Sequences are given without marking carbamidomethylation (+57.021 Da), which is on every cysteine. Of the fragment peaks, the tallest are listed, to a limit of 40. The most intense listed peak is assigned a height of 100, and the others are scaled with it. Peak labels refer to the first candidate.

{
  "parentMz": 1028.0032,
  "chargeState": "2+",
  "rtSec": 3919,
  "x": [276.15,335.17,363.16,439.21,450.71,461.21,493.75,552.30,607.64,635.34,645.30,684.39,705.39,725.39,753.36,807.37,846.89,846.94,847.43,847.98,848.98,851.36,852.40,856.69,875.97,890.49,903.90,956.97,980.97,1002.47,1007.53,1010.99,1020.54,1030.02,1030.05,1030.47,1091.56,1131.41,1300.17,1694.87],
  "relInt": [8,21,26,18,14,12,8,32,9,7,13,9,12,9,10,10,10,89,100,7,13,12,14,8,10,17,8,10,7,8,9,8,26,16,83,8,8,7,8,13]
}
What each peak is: y3+ +YEK at 439.21; y4+ +I at 552.30; y7+ +PIQ at 890.49; y14++ at 846.94; y16++ +GY at 956.97; b4+ at 363.16; a4+ at 335.17
Potential peptides:
1. AAGYPPFFADQPIQIYEK (good)
Modified residues: none; Mass error: -11.2 ppm; Matched intensity: 30%; Stretches of unproven order: G3-Y4, P5-Q11, P12-Q14, Y16-K18

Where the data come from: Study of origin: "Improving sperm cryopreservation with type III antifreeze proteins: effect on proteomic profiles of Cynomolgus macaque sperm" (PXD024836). Recorded for this sample: organism: Macaca fascicularis; material: sperm. Peptides were produced with trypsin as the protease. What were the spectra measured on? timsTOF Pro.